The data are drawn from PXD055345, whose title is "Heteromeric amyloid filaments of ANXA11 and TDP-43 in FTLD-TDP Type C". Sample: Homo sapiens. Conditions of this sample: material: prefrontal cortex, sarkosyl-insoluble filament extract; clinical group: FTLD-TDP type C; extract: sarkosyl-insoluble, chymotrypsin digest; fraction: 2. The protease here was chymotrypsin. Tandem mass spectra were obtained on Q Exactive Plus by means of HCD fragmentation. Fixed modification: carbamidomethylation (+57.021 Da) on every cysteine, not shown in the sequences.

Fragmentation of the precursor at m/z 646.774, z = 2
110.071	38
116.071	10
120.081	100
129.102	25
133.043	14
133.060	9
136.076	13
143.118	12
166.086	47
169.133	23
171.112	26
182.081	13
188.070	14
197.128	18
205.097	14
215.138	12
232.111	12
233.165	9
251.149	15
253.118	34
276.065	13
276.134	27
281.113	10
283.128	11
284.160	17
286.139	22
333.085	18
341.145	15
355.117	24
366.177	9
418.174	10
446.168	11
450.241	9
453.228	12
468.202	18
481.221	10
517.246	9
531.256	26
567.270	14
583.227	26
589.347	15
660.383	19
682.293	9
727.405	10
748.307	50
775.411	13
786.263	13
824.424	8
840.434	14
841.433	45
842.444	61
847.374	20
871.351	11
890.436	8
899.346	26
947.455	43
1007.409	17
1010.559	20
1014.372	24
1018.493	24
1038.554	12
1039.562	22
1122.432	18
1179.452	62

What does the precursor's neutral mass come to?
Subtract 1.00728 from the m/z and multiply the result by 2: 1291.533 Da.

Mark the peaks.
imm(H) 110.071
imm(F) 120.081
imm(C(cam)) 133.043
a2 143.118
y1 166.086
b2 171.112
y2 281.113
b3 286.139
int. GDC 333.085
int. GCH 355.117
int. HLD 366.177
a4 418.174
b4 446.168
int. GCHL 468.202
y4 531.256
y6 748.307
y7 847.374
a8 871.351
b8 899.346
y8 1007.409
y9 1122.432
y10 1179.452

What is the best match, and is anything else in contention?
IGDCVGCHLDF
Reliability: high, 99%

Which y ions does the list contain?
y1, y2, y4, y6, y7, y8, y9 and y10.

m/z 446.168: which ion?
The identity of the m/z 446.168 peak is b4: the first 4 residues (IGDC), charge 1+.

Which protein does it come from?
Leucine--tRNA ligase, mitochondrial (LARS2, Q15031), residues 273 to 283.